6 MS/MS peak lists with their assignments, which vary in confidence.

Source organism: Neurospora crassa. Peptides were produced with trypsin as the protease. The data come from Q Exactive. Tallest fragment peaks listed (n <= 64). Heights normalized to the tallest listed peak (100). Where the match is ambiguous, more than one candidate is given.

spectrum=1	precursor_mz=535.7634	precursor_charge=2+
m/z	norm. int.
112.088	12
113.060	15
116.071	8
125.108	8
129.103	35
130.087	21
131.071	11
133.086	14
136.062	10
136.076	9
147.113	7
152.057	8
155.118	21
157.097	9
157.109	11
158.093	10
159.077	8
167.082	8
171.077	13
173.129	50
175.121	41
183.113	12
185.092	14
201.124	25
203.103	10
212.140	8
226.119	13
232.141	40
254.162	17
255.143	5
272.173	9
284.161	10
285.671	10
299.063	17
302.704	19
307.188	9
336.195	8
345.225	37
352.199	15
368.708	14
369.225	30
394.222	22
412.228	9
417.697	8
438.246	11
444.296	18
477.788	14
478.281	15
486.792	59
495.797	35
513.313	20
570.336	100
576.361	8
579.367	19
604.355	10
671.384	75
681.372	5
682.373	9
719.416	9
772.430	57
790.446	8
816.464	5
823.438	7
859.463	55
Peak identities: 175.121: y1 +R, 232.141: y2 +G, 345.225: y3 +L, 444.296: y4 +V, 201.124: b2 +LS, 157.109: y1-H2O, 158.093: y1-NH3, 513.313: y5-H3PO4, 570.336: y6-H3PO4, 285.671: y6-H3PO4(2+), 671.384: y7-H3PO4, 336.195: y7-H3PO4(2+), 772.430: y8-H3PO4, 859.463: y9-H3PO4, 183.113: b2-H2O, 284.161: b3-H2O, 173.129: a2, 159.077: int TG, 185.092: int TT-H2O, 203.103: int TT, 112.088: R-NH3 immonium
Sequences that fit:
1) LSTTGS[Phospho]VLGR | 0.99
Chemical formula: C41H76N13O18P
Theoretical neutral mass: 1069.5169 Da
Explained intensity: 51%
Taxon: Neurospora crassa

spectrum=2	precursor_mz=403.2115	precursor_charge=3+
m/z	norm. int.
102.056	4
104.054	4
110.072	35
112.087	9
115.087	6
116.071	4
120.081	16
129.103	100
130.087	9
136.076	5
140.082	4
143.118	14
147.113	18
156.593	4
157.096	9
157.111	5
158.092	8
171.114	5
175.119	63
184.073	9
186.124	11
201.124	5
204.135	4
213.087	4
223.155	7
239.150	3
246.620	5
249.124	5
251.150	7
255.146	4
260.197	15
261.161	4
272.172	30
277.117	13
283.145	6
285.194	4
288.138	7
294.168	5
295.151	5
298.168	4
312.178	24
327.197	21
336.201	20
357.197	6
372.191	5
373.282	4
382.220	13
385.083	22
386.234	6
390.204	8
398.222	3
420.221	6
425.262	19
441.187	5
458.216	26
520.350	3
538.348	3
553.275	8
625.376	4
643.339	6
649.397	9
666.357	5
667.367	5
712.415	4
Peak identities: 175.119: y1 +R, 312.178: y2 +H, 156.593: y2(2+), 425.262: y3 +I, 538.348: y4 +L, 625.376: y5 +S, 712.415: y6 +S, 158.092: y1-NH3, 294.168: y2-H2O, 295.151: y2-NH3, 261.161: y4-NH3(2+), 110.072: H immonium, 112.087: R-NH3 immonium
Sequences that fit:
1) KS[Phospho]SLSSLIHR | 0.65
2) KSS[Phospho]LSSLIHR | 0.30
The site of the modification is ambiguous.
Taxon: Neurospora crassa

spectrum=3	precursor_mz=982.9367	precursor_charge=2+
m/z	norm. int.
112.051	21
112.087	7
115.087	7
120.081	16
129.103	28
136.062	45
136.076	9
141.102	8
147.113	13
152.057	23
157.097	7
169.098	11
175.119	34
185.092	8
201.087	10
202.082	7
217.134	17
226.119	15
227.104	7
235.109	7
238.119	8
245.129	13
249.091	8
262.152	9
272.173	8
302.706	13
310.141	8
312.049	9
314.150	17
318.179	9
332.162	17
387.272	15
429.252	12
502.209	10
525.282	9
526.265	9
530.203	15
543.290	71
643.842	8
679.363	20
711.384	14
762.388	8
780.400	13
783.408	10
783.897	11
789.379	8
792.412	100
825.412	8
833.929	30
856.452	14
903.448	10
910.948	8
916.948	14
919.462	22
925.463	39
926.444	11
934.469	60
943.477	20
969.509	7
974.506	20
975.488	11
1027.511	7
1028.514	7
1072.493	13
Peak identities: 147.113: y1 +K, 318.179: y3 +NG, 543.290: y5 +PQ, 711.384: y7 +PA, 1072.493: y10 +PPS[Phospho], 202.082: b2 +NS, 129.103: y1-H2O, 526.265: y5-NH3, 780.400: y8-H3PO4, 974.506: y10-H3PO4, 120.081: F immonium
Sequences that fit:
1) NSPFSMASAPPS[Phospho]PAPQNGK | 0.90
Chemical formula: C81H126N23O30PS
Theoretical neutral mass: 1963.8499 Da
Explained intensity: 20%
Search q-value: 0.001
Taxon: Neurospora crassa

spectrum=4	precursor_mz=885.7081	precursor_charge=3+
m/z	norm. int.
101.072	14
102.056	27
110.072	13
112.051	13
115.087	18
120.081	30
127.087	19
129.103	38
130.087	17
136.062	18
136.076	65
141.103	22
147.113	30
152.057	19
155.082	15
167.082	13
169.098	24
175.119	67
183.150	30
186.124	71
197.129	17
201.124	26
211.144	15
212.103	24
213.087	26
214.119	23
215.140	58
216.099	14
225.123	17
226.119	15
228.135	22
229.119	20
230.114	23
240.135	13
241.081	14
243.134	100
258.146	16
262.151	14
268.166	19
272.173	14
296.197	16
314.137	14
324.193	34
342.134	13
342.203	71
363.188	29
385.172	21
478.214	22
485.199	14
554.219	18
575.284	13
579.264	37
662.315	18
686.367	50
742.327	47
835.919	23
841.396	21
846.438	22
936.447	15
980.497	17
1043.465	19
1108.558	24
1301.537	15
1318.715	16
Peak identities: 147.113: y1 +K, 363.188: y3 +SE, 478.214: y4 +D, 579.264: y5 +T, 742.327: y6 +Y, 841.396: y7 +V, 1301.537: y11, 243.134: b2 +EL, 342.203: b3 +V, 129.103: y1-H2O, 130.087: y1-NH3, 258.146: y2-H2O, 225.123: b2-H2O, 324.193: b3-H2O, 102.056: a1, 215.140: a2, 296.197: int VVP, 314.137: int PDT, 485.199: int PDTGN, 136.076: Y immonium
Sequences that fit:
1) ELVVPDTGNS[Phospho]YVEESDVYTDSEK | 0.40
2) ELVVPDTGNSY[Phospho]VEESDVYTDSEK | 0.25
3) ELVVPDT[Phospho]GNSYVEESDVYTDSEK | 0.20
The site of the modification is ambiguous.
Taxon: Neurospora crassa

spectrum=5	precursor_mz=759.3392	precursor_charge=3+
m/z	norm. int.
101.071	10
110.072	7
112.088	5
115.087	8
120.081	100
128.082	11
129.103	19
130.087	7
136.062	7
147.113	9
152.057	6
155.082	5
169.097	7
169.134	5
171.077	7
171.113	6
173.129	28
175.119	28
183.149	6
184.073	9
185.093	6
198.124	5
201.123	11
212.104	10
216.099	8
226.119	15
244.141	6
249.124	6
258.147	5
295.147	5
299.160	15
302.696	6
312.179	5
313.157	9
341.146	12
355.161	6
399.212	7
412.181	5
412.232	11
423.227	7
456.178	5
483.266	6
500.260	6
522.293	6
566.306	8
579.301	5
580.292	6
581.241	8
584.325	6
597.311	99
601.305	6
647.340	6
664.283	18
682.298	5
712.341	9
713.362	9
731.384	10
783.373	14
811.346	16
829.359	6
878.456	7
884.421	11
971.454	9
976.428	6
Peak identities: 175.119: y1 +R, 312.179: y2 +H, 399.212: y3 +S, 500.260: y4 +T, 597.311: y5 +P, 299.160: y5(2+), 712.341: y6 +D, 783.373: y7 +A, 884.421: y8 +T, 971.454: y9 +S, 244.141: b2 +RS, 581.241: b5 +S[Phospho]VA, 682.298: b6 +T, 829.359: b7 +F, 976.428: b8 +F, 295.147: y2-NH3, 579.301: y5-H2O, 580.292: y5-NH3, 313.157: b3-H3PO4, 412.232: b4-H3PO4, 483.266: b5-H3PO4, 584.325: b6-H3PO4, 664.283: b6-H2O, 731.384: b7-H3PO4, 811.346: b7-H2O, 878.456: b8-H3PO4, 171.113: int VA, 216.099: int TN, 249.124: int TF, 110.072: H immonium, 112.088: R-NH3 immonium, 120.081: F immonium
Sequences that fit:
1) RSS[Phospho]VATFFTNNSTADPTSHR | 0.80
2) RS[Phospho]SVATFFTNNSTADPTSHR | 0.15
The site of the modification is ambiguous.
Taxon: Neurospora crassa

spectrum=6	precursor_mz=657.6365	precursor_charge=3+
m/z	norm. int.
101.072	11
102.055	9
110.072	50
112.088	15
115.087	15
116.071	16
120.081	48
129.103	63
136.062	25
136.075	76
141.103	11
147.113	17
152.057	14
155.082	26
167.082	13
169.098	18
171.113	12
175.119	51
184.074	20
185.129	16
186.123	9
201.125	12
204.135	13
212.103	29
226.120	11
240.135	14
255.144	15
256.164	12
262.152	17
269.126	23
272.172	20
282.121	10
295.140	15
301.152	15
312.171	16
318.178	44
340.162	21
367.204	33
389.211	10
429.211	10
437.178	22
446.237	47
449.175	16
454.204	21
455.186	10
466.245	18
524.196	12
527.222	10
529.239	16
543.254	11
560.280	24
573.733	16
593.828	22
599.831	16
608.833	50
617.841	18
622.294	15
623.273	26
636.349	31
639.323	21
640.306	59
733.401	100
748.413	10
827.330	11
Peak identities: 175.119: y1 +R, 466.245: y4 +SFG, 636.349: y6 +GL, 733.401: y7 +P, 367.204: y7(2+), 282.121: b3 +SGH, 527.222: b6 +SSA, 827.330: b10-H3PO4, 110.072: H immonium, 112.088: R-NH3 immonium, 120.081: F immonium
Sequences that fit:
1) SGHSSAS[Phospho]GSSLSLPGLSFGR | 0.25
2) SGHSSASGSS[Phospho]LSLPGLSFGR | 0.20
3) SGHSSASGS[Phospho]SLSLPGLSFGR | 0.20
4) SGHSSASGSSLS[Phospho]LPGLSFGR | 0.15
The site of the modification is ambiguous.
Taxon: Neurospora crassa